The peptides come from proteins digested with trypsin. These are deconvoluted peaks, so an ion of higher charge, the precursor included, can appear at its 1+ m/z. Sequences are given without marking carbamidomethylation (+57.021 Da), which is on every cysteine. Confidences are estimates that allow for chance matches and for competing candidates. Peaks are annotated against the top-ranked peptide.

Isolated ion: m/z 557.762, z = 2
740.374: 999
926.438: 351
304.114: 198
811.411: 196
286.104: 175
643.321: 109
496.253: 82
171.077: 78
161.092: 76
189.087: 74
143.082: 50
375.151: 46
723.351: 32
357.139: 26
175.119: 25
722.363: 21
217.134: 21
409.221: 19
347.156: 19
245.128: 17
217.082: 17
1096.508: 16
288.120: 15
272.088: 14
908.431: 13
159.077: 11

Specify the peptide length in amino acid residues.
10 residues.

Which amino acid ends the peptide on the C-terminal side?
Arginine, written R.

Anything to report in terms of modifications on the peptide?
None.

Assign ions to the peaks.
a2: 161.092
b2-H2O: 171.077
y1: 175.119
b2: 189.087
int(TD): 217.082
int(PF-CO): 217.134
int(PF): 245.128
b3-H2O: 286.104
int(TDA): 288.120
b3: 304.114
a4: 347.156
b4-H2O: 357.139
b4: 375.151
y3: 409.221
y4: 496.253
y5: 643.321
y6-H2O: 722.363
y6-NH3: 723.351
y6: 740.374
y7: 811.411
y8-H2O: 908.431
y8: 926.438

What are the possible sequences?
1) STDAPFSSFR [0.99]

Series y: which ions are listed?
y1, y3, y4, y5, y6, y7 and y8.